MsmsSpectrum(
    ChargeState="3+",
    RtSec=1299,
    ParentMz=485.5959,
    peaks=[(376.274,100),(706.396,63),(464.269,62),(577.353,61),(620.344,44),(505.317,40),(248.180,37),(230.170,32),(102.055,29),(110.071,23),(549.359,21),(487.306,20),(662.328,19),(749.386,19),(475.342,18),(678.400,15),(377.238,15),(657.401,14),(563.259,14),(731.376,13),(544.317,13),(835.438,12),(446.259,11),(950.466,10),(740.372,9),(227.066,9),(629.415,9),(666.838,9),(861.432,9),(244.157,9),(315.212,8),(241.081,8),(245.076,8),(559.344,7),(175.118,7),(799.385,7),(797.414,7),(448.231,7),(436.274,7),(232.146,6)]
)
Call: (+229.16)-FSLEEDEK(+229.16) (0.99)
Modified residues: a TMT 6/10/11-plex tag on the N-terminus and a TMT 6/10/11-plex tag on K8 | Formula: C59[13C]8H105N11[15N]2O22 | Calculated monoisotopic mass: 1453.7706 Da | Mass error: -3.3 ppm | Explained intensity: 73% | Bonds covered: 7 of 7 | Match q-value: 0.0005 | Protein match: Nucleosome assembly protein (CTHT_0061330, G0SFA2) | Observed mass: 1453.766 Da
Fragment matches: imm. E at 102.055, int ED-H2O at 227.066, whole tag at 230.170, y2-H2O++ at 244.157, int ED at 245.076, y1 at 376.274, b1 at 377.238, a2 at 436.274, b2-H2O at 446.259, b2 at 464.269, y2-H2O at 487.306, y2 at 505.317, a3 at 549.359, b3-H2O at 559.344, b3 at 577.353, y3 at 620.344, a4 at 678.400, b4 at 706.396, y4-H2O at 731.376, y4 at 749.386, b5 at 835.438, b6 at 950.466

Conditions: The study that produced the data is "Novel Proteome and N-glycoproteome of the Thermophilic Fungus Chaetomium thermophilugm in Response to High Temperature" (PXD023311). Organism(s): Thermochaetoides thermophila. Sample conditions: strain: CGMCC 3.17990; material: mycelium; medium: CCM medium; time: 3 days growth; temperature: 30, 50 and 55 °C mixed in one TMT set; fraction: 1. Digested with trypsin. MS instrument: Q Exactive Plus | fragmentation: HCD.